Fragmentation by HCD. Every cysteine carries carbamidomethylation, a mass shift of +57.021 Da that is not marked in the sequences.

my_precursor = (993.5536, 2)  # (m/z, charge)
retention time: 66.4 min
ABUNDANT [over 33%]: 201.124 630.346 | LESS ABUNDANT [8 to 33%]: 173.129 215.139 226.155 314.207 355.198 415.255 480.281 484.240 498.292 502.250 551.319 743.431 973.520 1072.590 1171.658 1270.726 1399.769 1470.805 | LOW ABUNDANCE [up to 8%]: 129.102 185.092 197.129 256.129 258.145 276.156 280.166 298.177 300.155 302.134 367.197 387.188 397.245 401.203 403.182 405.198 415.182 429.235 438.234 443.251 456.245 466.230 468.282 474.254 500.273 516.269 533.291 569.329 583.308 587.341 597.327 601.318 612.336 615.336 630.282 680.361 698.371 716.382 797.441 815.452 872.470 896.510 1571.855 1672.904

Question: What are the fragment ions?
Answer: 276.16 = y2+ +EK | 405.20 = y3+ +E | 533.29 = y4+ +K | 630.35 = y5+ +P | 743.43 = y6+ +I | 872.47 = y7+ +E | 973.52 = y8+ +T | 1072.59 = y9+ +V | 1171.66 = y10+ +V | 1270.73 = y11+ +V | 1399.77 = y12+ +E | 1470.81 = y13+ +A | 1571.86 = y14+ +T | 1672.90 = y15+ +T | 201.12 = b2+ +SL | 314.21 = b3+ +L | 415.26 = b4+ +T | 587.34 = b6+ +TA | 716.38 = b7+ +E | 815.45 = b8+ +V | 129.10 = y1-H2O+ | 258.15 = y2-H2O+ | 387.19 = y3-H2O+ | 516.27 = y4-NH3+ | 612.34 = y5-H2O+ | 397.25 = b4-H2O+ | 498.29 = b5-H2O+ | 569.33 = b6-H2O+ | 698.37 = b7-H2O+ | 797.44 = b8-H2O+ | 896.51 = b9-H2O+ | 173.13 = a2+ | 197.13 = internal-LT-H2O | 215.14 = internal-LT | 226.16 = internal-PK | 300.16 = internal-AEV | 302.13 = internal-TAE | 355.20 = internal-PKE | 401.20 = internal-TAEV | 403.18 = internal-TTAE | 429.24 = internal-VVTE | 443.25 = internal-VTEI | 468.28 = internal-EIPK | 484.24 = internal-PKEE

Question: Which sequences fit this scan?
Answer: SLLTTAEVVVTEIPKEEK
Chance of being right: 99%